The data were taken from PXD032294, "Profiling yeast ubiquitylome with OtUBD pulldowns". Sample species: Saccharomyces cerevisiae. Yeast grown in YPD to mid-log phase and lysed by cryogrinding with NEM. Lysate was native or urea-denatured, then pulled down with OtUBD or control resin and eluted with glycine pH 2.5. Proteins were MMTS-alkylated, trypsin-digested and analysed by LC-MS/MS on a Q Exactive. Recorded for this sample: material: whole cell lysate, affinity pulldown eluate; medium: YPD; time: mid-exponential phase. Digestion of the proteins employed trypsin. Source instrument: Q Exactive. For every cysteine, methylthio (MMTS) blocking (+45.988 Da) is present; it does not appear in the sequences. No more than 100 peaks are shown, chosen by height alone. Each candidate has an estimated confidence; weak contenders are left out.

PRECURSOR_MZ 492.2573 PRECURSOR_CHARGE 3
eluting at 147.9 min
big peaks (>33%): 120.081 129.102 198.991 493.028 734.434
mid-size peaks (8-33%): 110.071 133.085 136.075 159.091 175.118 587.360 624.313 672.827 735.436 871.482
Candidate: LNFNDHFWLLR (confidence 0.99)
Mods: none | Elemental formula: C71H99N19O16 | Mass error: -1.1 ppm | Source protein: Serine/threonine-protein phosphatase 2B catalytic subunit A2 (CMP2, P14747) | Organism: Saccharomyces cerevisiae | Neutral mass: 1473.750 Da
What each peak is: imm H = 110.07 | imm F = 120.08 | imm W = 159.09 | y1 = 175.12 | y4 = 587.36 | y9 2+ = 624.31 | y10-NH3 2+ = 672.83 | y5 = 734.43 | y5 13C = 735.44 | y6 = 871.48